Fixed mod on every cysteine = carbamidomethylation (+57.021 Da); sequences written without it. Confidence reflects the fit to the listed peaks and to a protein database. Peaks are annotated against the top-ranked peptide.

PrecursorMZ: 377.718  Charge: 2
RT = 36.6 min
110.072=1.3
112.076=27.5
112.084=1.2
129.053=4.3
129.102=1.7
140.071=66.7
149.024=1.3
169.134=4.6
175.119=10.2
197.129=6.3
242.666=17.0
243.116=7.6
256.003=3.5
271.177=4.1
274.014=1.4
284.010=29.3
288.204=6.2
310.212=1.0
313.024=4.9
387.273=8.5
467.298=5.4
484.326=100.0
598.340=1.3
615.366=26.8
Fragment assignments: 112.076 [a1] | 140.071 [b1] | 169.134 [int(PV-CO)] | 175.119 [y1] | 197.129 [int(PV)] | 242.666 [y4++] | 243.116 [a2] | 271.177 [y2-NH3] | 288.204 [y2] | 310.212 [int(PVI)] | 387.273 [y3] | 467.298 [y4-NH3] | 484.326 [y4] | 598.340 [y5-NH3] | 615.366 [y5]
Likeliest peptide: (ac)-PMPVIR
Reliability: 0.99
Chemical formula: C34H59N9O8S
Share of listed intensity explained: 86%
Protein: Tuftelin (TUFT1, Q9NNX1)
Location: 381-386
Organism: Homo sapiens
Precursor neutral mass: 753.421 Da

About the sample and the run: The sample under study is from Homo sapiens. The proteins had been digested by trypsin. Fragmentation was done with HCD.